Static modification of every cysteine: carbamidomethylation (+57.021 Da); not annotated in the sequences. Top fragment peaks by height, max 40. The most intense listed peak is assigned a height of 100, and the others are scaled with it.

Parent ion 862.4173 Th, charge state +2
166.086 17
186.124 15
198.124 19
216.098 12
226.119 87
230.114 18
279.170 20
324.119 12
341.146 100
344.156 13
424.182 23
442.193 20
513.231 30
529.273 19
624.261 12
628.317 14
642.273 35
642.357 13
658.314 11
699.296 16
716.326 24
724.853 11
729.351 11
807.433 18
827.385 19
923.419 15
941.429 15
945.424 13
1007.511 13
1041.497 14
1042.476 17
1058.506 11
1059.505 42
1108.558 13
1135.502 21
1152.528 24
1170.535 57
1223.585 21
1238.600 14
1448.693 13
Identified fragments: 166.086 [y1], 279.170 [y2], 807.433 [y7], 1007.511 [y9], 1108.558 [y10], 1223.585 [y11], 1448.693 [y13], 724.853 [y13++]
Assignment: AGFPQDTAEGKNTQIF
Probability correct: 0.90
Other possibilities: none
Modified residues: none; Monoisotopic mass: 1722.8213 Da; Precursor mass error: -0.7 ppm; Share of listed intensity explained: 14%; Backbone bonds with an ion: 7 of 15; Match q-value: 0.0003; Neutral mass: 1722.820 Da; Residues the ladder does not order: A1-F3, P4-Q5, A8-E9, G10-Q14

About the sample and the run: The sample under study is from Caenorhabditis elegans. The sample: strain: syp-4::ha(ie29); gfp::cosa-1(meIs8); genotype: HA-tagged SYP-4, GFP-tagged COSA-1; material: meiotic nuclei from germline; time: young adult (48 hours after L1); medium: peptone-enriched nematode growth medium with E. coli OP50; treatment: bait: anti-HA antibody (SYP-4::HA); extract: anti-HA immunoprecipitation, in-gel digestion. Digested with chymotrypsin.